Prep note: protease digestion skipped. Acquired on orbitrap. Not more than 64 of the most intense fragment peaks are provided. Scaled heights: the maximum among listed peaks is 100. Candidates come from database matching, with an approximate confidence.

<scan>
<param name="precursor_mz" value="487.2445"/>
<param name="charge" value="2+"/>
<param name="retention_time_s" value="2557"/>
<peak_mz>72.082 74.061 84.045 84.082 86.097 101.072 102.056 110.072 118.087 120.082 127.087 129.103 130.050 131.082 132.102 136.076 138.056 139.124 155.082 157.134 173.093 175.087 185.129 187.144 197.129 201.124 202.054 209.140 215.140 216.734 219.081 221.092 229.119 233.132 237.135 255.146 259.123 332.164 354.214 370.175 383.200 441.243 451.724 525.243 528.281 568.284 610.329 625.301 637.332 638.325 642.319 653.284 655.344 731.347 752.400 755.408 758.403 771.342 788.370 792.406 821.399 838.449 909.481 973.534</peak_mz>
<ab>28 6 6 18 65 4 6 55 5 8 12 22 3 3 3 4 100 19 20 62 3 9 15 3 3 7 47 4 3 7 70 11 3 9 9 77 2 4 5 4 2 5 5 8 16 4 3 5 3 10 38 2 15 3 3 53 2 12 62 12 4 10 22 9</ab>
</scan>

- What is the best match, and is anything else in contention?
  AM(+15.99)INSSVHV
Assignment confidence: 0.99
Not ruled out: none close

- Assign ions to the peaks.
  255.146 [y2], 219.081 [b2], 86.097 [Imm-L/I], 110.072 [Imm-H], 755.408 [y7], 642.319 [y6], 72.082 [Imm-V], 155.082 [b2-CH4SO], 528.281 [y5], 655.344 [b7-CH4SO], 792.406 [b8-CH4SO], 838.449 [y8-CH4SO], 237.135 [y2-H2O], 441.243 [y4], 118.087 [y1], 625.301 [y6-NH3], 354.214 [y3], 451.724 [y8^2+], 332.164 [b3]

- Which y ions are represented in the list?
  y1, y2, y3, y4, y5, y6, y7 and y8.

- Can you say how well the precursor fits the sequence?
  We calculate m/z 487.2422, so the error is +4.7 ppm.

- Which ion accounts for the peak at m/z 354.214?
  The peak at m/z 354.214 comes from y3, that is, the last 3 residues (VHV), charge 1+.

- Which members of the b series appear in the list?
  b2 and b3.